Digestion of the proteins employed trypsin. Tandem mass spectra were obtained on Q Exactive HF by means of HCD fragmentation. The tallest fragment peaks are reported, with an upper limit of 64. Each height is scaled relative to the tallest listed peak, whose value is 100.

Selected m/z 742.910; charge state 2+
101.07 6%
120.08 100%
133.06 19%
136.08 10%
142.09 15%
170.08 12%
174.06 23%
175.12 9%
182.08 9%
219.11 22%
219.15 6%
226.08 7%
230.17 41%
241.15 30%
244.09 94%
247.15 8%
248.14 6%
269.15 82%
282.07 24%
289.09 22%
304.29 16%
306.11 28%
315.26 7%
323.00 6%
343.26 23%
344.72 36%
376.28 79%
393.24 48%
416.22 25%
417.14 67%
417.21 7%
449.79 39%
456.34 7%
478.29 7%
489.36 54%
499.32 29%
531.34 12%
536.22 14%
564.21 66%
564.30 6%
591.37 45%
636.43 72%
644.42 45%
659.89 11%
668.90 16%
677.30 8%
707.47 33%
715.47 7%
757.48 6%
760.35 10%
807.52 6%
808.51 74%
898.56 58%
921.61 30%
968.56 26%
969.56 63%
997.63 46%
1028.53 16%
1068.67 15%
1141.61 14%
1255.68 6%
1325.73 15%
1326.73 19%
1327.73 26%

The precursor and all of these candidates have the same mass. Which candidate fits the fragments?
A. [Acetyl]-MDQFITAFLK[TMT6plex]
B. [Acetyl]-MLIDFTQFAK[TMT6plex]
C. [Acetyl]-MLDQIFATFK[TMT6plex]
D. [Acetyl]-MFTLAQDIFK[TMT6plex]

[Acetyl]-MDQFITAFLK[TMT6plex], labeled A. Matching the b and y ions to the spectrum gives 12 for A, 2 for B, 3 for C and 3 for D.

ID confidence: confident
Peak assignments: y1 at 376.28, y2 at 489.36, y3 at 636.43, y4 at 707.47, y5 at 808.51, y6 at 921.61, y7 at 1068.67, b1 at 174.06, b2 at 289.09, b3 at 417.14, b4 at 564.21, b5 at 677.30, Q immonium at 101.07, F immonium at 120.08, tag ion at 230.17